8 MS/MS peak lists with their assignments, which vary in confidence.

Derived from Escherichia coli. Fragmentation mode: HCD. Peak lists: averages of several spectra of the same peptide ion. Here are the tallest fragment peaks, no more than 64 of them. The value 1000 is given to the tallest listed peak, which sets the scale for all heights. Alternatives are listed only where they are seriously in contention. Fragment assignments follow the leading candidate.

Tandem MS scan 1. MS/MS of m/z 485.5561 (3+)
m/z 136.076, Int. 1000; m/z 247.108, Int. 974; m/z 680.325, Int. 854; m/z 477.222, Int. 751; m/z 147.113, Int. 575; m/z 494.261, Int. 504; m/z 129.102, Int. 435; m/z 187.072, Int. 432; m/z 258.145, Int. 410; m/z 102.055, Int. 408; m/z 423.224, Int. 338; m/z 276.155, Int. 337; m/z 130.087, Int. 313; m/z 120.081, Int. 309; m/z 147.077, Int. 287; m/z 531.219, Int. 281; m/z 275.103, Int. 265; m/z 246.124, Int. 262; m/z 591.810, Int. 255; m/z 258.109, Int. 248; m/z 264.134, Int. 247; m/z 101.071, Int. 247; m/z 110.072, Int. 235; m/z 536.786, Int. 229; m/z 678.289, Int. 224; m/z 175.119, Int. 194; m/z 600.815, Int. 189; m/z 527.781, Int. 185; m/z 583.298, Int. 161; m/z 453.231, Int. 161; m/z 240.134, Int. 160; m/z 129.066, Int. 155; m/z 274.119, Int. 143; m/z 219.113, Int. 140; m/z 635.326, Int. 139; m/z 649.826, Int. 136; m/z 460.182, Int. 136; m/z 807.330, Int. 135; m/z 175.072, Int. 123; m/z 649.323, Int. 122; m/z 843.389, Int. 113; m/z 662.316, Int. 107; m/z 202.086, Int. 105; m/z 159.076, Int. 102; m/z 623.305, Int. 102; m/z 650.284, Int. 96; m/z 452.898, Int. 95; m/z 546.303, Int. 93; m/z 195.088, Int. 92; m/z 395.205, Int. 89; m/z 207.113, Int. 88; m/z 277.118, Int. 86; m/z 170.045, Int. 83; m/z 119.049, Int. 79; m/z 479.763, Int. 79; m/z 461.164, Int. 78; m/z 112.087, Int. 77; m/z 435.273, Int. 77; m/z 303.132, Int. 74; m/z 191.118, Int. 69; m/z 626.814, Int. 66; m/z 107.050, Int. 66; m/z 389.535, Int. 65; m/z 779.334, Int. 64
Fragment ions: Q immonium (101.071), E immonium (102.055), H immonium (110.072), R-NH3 immonium (112.087), F immonium (120.081), y1 (175.119), y3 (435.273), precursor-H3PO4^3 (452.898), y7^2 (479.763), y8-H2O^2 (527.781), y8^2 (536.786), y4-H2O (546.303), y9^2 (600.815), y10-H3PO4^2 (635.326)
Candidates, best first:
  SS(+79.97)QNTRHEFLR	0.45
  SSQNT(+79.97)RHEFLR	0.35
  S(+79.97)SQNTRHEFLR	0.10
Positional isomers that this scan does not fully resolve.

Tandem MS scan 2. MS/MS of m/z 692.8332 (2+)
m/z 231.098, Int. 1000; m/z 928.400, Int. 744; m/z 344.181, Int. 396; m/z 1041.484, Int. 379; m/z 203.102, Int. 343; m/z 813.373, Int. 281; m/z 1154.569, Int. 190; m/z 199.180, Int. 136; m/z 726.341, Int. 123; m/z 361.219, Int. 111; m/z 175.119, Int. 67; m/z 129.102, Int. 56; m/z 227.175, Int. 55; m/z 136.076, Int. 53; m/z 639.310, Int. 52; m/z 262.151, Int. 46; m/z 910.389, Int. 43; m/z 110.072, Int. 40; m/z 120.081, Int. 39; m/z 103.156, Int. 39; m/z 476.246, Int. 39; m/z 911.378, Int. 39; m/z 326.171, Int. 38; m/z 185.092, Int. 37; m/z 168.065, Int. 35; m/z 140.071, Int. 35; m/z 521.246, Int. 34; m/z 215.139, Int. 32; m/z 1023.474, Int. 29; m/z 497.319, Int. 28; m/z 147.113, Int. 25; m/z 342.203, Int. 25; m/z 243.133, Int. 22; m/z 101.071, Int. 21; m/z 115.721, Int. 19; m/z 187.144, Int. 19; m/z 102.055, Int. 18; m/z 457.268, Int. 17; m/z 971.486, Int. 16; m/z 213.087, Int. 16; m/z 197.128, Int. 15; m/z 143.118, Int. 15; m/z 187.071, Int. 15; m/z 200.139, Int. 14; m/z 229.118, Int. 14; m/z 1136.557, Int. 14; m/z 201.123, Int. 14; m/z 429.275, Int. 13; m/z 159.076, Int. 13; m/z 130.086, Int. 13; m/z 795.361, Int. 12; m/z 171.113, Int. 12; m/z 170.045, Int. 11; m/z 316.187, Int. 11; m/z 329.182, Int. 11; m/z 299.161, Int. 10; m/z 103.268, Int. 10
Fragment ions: E immonium (102.055), Y immonium (136.076), y1 (175.119), int. LL-CO (199.180), int. LN(+0.98)-CO (201.123), a2 (203.102), b2-H2O (213.087), int. EL-CO (215.139), int. LL (227.175), int. LN(+0.98) (229.118), b2 (231.098), int. EL (243.133), y2 (262.151), a3 (316.187), b3-H2O (326.171), int. LLN(+0.98) (342.203), b3 (344.181), y3 (361.219), a4 (429.275), b4 (457.268), y4 (476.246), y9^2 (521.246), y5 (639.310), y6 (726.341), y7-H2O (795.361), y7 (813.373), y8-H2O (910.389), y8-NH3 (911.378), y8 (928.400), y9-H2O (1023.474), y9 (1041.484), y10-H2O (1136.557), y10 (1154.569)
Candidates, best first:
  TELLN(+0.98)SSYDVSR	0.99

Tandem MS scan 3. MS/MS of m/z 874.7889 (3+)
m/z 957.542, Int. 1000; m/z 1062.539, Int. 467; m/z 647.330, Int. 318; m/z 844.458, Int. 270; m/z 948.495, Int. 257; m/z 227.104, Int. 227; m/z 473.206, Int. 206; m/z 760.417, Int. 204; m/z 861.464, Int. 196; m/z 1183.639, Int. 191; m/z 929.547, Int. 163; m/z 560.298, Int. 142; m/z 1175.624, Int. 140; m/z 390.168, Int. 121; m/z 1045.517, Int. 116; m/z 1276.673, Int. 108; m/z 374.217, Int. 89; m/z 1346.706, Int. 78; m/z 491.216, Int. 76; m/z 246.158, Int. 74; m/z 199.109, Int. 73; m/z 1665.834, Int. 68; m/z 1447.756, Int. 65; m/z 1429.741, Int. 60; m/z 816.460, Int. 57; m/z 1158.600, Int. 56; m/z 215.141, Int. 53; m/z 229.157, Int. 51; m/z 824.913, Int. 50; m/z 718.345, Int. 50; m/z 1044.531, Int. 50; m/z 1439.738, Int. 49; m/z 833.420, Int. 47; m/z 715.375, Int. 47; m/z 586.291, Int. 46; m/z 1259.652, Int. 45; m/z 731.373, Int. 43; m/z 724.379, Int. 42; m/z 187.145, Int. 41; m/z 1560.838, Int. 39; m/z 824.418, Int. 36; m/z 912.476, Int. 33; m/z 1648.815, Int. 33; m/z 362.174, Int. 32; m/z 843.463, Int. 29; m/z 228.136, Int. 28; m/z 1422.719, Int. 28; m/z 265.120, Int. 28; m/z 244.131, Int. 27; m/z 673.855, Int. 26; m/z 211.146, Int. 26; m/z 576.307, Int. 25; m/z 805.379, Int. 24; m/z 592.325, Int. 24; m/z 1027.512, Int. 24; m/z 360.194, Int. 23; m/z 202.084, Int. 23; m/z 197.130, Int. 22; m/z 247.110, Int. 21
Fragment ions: int. TL-CO (187.145), int. TL-H2O (197.130), int. PE-CO (199.109), int. NS (202.084), int. IP (211.146), int. TL (215.141), int. PE (227.104), int. LN (228.136), y2 (246.158), int. YT-H2O (247.110), int. YT (265.120), y3 (374.217), int. PEY (390.168), int. PEYT (491.216), y4 (560.298), b11^2 (592.325), y5 (647.330), b12^2 (673.855), b13-H2O^2 (715.375), int. PEYTLN (718.345), b13^2 (724.379), b7 (731.373), y6 (760.417), a8 (816.460), y14-H2O^2 (824.418), y14-NH3^2 (824.913), y14^2 (833.420), b8 (844.458), y7 (861.464), a9 (929.547), y8 (948.495), b9 (957.542), y9-H2O (1044.531), y9-NH3 (1045.517), y9 (1062.539), y10-NH3 (1158.600), y10 (1175.624), b11 (1183.639), y11-NH3 (1259.652), y11 (1276.673), b12 (1346.706), y12-NH3 (1422.719), b13-H2O (1429.741), y12 (1439.738), b13 (1447.756), b14 (1560.838), y14-NH3 (1648.815), y14 (1665.834)
Candidates, best first:
  TTGDRLSIIPEYTLNSTLSWQAR	0.99

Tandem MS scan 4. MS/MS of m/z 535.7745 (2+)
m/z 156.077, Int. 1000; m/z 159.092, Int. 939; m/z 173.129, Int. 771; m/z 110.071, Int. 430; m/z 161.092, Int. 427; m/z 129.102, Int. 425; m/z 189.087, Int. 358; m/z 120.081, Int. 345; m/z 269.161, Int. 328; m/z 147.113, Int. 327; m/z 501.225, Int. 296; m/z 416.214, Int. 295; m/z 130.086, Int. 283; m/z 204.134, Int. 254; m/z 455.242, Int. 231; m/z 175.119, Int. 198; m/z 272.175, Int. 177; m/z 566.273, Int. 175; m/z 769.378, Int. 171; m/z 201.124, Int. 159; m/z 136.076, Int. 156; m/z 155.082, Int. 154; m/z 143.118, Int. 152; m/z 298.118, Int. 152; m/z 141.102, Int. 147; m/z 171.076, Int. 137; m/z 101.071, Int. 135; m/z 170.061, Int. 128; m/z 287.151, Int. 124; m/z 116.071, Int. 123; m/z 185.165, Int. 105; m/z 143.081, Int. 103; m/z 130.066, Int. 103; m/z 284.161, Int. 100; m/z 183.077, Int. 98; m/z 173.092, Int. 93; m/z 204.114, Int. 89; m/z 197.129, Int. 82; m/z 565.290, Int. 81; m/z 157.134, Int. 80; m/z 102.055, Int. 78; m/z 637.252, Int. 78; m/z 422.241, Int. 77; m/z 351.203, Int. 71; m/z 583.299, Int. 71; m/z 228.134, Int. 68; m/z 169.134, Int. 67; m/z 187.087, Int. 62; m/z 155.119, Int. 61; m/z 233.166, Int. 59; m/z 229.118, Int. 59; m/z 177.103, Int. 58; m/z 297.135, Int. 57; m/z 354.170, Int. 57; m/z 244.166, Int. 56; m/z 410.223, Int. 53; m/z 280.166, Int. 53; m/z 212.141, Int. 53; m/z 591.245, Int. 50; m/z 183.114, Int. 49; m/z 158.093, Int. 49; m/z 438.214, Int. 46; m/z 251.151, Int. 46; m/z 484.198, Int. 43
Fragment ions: Q immonium (101.071), H immonium (110.071), y1 (156.077), W immonium (159.092), a2 (161.092), b2-H2O (171.076), b2 (189.087), y2-H2O (251.151), y2 (269.161), b3-H2O (284.161), y3 (455.242), int. WQW (501.225), y4-H2O (565.290), y4-NH3 (566.273), y4 (583.299), y5 (769.378)
Candidates, best first:
  TSIWQWIH	0.99

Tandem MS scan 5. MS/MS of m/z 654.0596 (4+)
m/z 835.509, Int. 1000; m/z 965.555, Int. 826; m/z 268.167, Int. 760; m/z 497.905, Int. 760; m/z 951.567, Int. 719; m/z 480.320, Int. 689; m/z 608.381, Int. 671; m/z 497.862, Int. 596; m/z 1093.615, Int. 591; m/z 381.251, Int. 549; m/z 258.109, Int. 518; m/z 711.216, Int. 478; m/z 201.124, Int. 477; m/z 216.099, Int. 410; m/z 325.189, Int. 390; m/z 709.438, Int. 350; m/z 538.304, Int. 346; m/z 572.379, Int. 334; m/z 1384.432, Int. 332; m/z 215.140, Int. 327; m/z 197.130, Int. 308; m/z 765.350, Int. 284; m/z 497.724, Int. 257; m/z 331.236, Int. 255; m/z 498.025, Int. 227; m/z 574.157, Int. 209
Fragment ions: b2 (216.099), y3 (331.236), y5 (572.379), b4 (574.157), y6 (709.438), b5 (711.216), y8 (951.567)
Candidates, best first:
  TNY(+79.97)DHPSAMDHSLLLEHLQALK	0.85

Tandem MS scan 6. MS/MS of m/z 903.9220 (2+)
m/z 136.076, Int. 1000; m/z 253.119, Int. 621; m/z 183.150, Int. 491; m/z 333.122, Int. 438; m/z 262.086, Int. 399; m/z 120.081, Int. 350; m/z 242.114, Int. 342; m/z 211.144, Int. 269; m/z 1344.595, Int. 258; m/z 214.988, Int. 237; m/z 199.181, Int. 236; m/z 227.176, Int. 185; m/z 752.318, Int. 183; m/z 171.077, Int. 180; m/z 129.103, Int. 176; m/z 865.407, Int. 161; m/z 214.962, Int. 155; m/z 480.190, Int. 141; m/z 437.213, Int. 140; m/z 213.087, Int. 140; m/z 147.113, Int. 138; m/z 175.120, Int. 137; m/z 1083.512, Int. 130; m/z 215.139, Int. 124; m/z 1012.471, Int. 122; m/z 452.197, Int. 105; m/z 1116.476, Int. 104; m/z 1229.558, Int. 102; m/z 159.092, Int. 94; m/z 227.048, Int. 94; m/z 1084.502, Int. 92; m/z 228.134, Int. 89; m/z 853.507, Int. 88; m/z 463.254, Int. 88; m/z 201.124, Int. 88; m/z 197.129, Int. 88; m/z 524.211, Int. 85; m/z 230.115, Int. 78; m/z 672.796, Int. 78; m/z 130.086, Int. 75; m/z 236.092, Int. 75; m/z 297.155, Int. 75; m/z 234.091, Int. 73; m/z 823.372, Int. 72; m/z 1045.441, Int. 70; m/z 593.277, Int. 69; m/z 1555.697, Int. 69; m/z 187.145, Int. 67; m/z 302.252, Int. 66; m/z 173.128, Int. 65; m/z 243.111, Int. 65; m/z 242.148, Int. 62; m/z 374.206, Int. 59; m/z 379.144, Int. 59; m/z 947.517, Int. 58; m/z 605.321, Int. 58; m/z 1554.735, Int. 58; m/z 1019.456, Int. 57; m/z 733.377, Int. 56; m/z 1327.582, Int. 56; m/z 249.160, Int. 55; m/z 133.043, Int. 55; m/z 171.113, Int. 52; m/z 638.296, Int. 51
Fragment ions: F immonium (120.081), C(cam) immonium (133.043), Y immonium (136.076), int. PI-CO (183.150), int. PI (211.144), int. DP (213.087), a2 (234.091), y2 (253.119), b2 (262.086), b3 (333.122), int. PIY (374.206), int. C(+57.02)AF (379.144), int. HALD (437.213), a4 (452.197), y4 (463.254), b4 (480.190), b5 (593.277), b12^2 (672.796), b9 (1045.441), b10 (1116.476), b11 (1229.558), b12 (1344.595), b14 (1554.735)
Candidates, best first:
  TC(+57.02)AFIDAEHALDPIYA	0.99

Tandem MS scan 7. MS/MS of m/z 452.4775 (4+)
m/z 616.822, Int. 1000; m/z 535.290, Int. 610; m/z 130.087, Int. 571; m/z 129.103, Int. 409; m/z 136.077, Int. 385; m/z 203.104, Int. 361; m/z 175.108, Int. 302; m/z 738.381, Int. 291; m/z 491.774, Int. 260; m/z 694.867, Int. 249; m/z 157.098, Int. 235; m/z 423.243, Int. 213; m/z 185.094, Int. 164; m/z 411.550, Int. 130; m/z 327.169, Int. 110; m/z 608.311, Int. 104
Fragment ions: int. GV-CO (129.103), Y immonium (136.077), int. GV (157.098), a2 (175.108), b2-H2O (185.094), b2 (203.104), y10^3 (411.550), y7^2 (423.243), y8^2 (491.774), y9^2 (535.290), y10-NH3^2 (608.311), y10^2 (616.822), y12^2 (694.867), y13^2 (738.381)
Candidates, best first:
  TTESGVYSHGVNRFPR	0.90

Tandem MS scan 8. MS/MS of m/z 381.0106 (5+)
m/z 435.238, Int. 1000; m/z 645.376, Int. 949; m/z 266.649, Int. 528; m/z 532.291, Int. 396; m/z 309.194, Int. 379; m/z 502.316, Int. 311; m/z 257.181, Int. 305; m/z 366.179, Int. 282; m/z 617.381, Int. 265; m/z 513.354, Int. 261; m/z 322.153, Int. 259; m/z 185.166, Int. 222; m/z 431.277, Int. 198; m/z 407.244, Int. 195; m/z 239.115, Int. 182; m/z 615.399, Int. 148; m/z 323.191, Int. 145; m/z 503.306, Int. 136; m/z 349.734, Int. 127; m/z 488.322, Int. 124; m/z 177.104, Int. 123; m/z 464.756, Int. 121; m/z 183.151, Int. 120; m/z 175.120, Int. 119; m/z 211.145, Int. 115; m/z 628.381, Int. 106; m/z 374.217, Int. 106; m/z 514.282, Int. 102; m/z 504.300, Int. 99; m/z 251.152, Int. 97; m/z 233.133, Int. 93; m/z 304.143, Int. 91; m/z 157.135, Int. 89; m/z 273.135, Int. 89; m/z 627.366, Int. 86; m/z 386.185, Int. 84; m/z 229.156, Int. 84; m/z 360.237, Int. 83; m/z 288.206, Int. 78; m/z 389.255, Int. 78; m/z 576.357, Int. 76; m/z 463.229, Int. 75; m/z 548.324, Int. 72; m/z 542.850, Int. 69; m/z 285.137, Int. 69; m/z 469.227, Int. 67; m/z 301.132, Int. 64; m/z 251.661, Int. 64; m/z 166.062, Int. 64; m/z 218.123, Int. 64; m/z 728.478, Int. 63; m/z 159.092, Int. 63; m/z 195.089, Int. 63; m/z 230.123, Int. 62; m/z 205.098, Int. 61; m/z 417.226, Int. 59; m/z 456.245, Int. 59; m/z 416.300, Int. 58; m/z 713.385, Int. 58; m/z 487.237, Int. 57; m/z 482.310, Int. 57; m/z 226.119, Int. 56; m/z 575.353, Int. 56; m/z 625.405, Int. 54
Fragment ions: b2 (239.115), y5^2 (251.661), y3 (360.237), b3 (386.185), y4 (431.277), b4-H2O (469.227), b4 (487.237), y5 (502.316), y10^2 (542.850), y6 (615.399), y12-NH3^2 (627.366), y7 (728.478)
Candidates, best first:
  THFTSGGELDKLLAAGRK	0.90